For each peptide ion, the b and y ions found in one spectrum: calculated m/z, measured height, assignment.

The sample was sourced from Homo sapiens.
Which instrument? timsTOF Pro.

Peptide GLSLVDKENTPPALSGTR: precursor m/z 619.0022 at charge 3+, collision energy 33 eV
(351.201, 78) y7^2
(399.727, 24) y8^2
(420.220, 56) y4
(533.304, 55) y5
(585.324, 17) b6
(604.341, 52) y6
(635.841, 26) y12^2
(701.394, 60) y7
(742.889, 48) y14^2
(790.420, 100) b16^2
(798.447, 42) y8
(799.431, 37) y15^2
(842.947, 84) y16^2
(1013.537, 9) y10
(1057.552, 41) b10
(1142.580, 66) y11

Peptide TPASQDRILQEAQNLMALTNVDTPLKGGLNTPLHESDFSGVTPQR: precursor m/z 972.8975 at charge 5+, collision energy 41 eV
(270.145, 51) b3
(501.278, 29) y4
(600.262, 48) b6
(620.320, 71) b11^2
(655.839, 76) b12^2
(657.368, 39) y6
(719.868, 81) b13^2
(756.363, 8) b7
(776.889, 59) b14^2
(785.386, 51) y14^2
(833.431, 55) b15^2
(891.468, 31) y8
(898.952, 77) b16^2
(934.470, 59) b17^2
(977.984, 100) y18^2
(982.532, 26) b9
(1006.495, 7) y9
(1093.527, 32) y10
(1110.590, 14) b10
(1222.570, 65) y11
(1226.135, 51) y23^2
(1359.629, 59) y12
(1440.728, 7) y27^2
(1598.309, 7) y30^2

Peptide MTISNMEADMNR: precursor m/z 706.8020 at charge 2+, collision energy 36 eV
(233.095, 100) b2
(346.180, 56) b3
(420.202, 80) y3
(433.212, 44) b4
(535.229, 58) y4
(606.266, 82) y5
(678.295, 38) b6
(735.309, 100) y6
(866.349, 62) y7
(878.375, 66) b8
(980.392, 40) y8
(1067.424, 34) y9
(1180.509, 44) y10
(1281.556, 18) y11

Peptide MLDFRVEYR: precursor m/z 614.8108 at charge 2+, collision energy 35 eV
(338.182, 100) y2
(467.225, 43) y3
(566.293, 61) y4
(663.328, 41) b5
(722.394, 43) y5
(762.397, 37) b6
(891.439, 25) b7
(984.490, 41) y7